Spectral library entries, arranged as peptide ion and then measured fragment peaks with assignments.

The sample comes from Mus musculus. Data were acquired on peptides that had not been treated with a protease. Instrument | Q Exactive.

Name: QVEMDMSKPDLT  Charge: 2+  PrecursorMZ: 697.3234
101.071  12 (a1)
102.056  23 (y1-H2O)
104.053  22 (imm. M)
110.072  31
112.087  5
116.071  4
120.066  7 (y1)
120.081  23
129.065  7
129.102  100
136.076  25
147.113  6
155.081  4
155.118  6
167.081  4
171.113  5
175.119  20
182.129  25
183.113  64
185.092  7
198.124  9
199.108  6
200.139  69 (a2)
210.124  16 (b2-H2O)
211.107  19 (b2-NH3)
213.087  37
215.139  14 (y2-H2O)
217.082  5
228.133  18 (b2)
230.114  3
233.094  3
235.120  4
240.134  5
243.081  7
247.075  12
312.156  6
326.170  26 (int. PDL)
334.105  4 (int. DMS)
339.166  14 (b3-H2O)
340.150  16 (b3-NH3)
357.177  8 (b3)
358.105  12 (int. EMD-H2O)
376.116  19 (int. EMD)
409.244  3
427.219  4 (y4-H2O)
431.260  33
445.229  30 (y4)
454.261  8 (int. KPDL)
457.227  4
499.322  5
573.322  18 (y5)
585.233  18 (b5-H2O)
585.329  5
586.220  8 (b5-NH3)
654.977  4
660.349  12 (y6)
668.244  4
670.418  5
689.291  4
695.411  6
791.401  5 (y7)
820.344  5
906.413  7 (y8)
931.389  8 (b8-H2O)
ID confidence: high, 99%

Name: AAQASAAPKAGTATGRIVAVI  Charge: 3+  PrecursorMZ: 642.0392
101.069  65
102.056  15
104.053  9
110.072  26
115.087  28 (a2)
120.081  28
129.102  100
132.102  42 (y1)
136.076  33
143.082  28 (b2)
143.118  10
159.077  13
159.091  11
171.113  10
173.128  17
175.119  13
183.149  5
185.092  5
185.165  6
187.107  11
197.128  6
200.102  20
201.123  11
212.103  14 (int. ASA-H2O)
215.139  20
226.154  36
228.135  5
230.114  14 (int. ASA)
231.170  10 (y2)
271.140  41 (b3)
283.141  10
297.158  5
297.193  7 (int. APK)
341.148  8
342.178  5 (b4)
343.208  11
411.197  4 (b5-H2O)
455.260  6 (int. PKAGT)
482.234  7 (b6-H2O)
634.255  4
644.345  8
676.876  13
726.423  4
761.934  5
774.441  6
782.954  5 (y17-H2O^2+)
792.465  11
798.450  5
803.440  5 (b18-NH3^2+)
810.453  5
817.465  6
828.521  8 (y8)
848.968  5
899.550  5 (y9)
1057.630  17 (y11)
1123.649  35
1128.666  22 (y12)
1194.698  6
1222.726  32
1353.809  53 (y14)
1534.829  20
1582.920  24 (y17)
1653.958  19 (y18)
1693.935  24 (b19)
ID confidence: high, 99%